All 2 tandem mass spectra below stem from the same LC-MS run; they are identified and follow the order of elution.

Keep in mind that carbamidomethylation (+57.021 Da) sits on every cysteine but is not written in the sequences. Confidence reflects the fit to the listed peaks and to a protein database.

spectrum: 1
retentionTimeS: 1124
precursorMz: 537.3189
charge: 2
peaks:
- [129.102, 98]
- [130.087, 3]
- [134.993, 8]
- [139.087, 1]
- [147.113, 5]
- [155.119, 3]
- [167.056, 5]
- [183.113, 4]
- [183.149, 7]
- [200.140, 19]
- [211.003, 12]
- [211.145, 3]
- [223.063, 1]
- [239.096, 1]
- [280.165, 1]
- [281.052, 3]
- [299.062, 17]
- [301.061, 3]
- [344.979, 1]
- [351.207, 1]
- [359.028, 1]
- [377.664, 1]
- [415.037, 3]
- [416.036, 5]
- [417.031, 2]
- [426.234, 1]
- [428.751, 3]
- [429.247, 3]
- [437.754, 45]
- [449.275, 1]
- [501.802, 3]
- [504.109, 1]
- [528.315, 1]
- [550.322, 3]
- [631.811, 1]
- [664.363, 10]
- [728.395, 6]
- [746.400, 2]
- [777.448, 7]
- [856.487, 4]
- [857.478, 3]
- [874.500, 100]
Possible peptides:
#1 AKPLNTSSKK [99%]
Modified residues: none
Precursor error: -0.8 ppm
From protein: 5'-nucleotidase domain-containing protein 1 (NT5DC1, Q5TFE4)
Location: 365-374
Fragment ions: 129.10: y1-H2O, 130.09: y1-NH3, 147.11: y1, 183.11: b2-NH3, 183.15: int PL-CO, 200.14: b2, 211.15: int PL, 280.17: b3-NH3, 426.23: int PLNT, 428.75: y8-H2O²⁺, 437.75: y8²⁺, 449.28: y4, 501.80: y9²⁺, 528.32: parent-H2O²⁺, 550.32: y5, 664.36: y6, 777.45: y7, 856.49: y8-H2O, 857.48: y8-NH3, 874.50: y8

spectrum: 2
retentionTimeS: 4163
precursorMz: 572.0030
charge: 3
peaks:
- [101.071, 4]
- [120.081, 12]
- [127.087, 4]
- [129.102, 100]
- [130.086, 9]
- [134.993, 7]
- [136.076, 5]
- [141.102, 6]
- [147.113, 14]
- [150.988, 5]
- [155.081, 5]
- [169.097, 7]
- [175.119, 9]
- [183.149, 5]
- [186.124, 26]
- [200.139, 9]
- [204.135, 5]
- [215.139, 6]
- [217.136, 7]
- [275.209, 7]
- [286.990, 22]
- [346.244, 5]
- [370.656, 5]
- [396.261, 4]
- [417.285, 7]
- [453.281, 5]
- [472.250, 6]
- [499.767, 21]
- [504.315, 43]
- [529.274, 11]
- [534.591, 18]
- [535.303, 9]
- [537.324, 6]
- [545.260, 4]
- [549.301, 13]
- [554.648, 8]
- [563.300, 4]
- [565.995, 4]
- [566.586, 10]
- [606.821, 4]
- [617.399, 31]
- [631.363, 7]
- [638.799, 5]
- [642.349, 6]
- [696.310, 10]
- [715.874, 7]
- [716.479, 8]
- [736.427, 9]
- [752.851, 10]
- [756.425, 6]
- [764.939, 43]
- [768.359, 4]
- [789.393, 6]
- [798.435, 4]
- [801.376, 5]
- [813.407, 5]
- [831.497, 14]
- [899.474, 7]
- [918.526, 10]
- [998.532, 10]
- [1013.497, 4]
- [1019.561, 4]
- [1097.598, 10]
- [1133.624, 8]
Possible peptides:
#1 GKGPLKNTSDVISAAKK [99%]
Modified residues: none
Precursor error: +5.1 ppm
From protein: Catenin alpha-1 (CTNNA1, P35221)
Location: 732-748
Fragment ions: 127.09: int GP-CO, 129.10: y1-H2O, 130.09: y1-NH3, 147.11: y1, 155.08: int GP, 169.10: b2-NH3, 186.12: b2, 200.14: int AK, 275.21: y2, 346.24: y3, 396.26: int KGPL, 417.29: y4, 453.28: b5, 499.77: b10²⁺, 504.32: y5, 549.30: b11²⁺, 566.00: parent-H2O³⁺, 617.40: y6, 631.36: y12²⁺, 716.48: y7, 736.43: y14²⁺, 756.43: y15-NH3²⁺, 764.94: y15²⁺, 831.50: y8, 918.53: y9, 998.53: b10, 1019.56: y10, 1097.60: b11, 1133.62: y11

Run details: The sample is from Homo sapiens. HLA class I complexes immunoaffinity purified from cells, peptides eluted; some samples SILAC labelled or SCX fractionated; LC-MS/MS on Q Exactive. Recorded for this sample: strain: HCC1143; material: cells; extract: HLA class I bound peptides (immunoprecipitation); method: Q Exactive. Method used for fragmentation: HCD.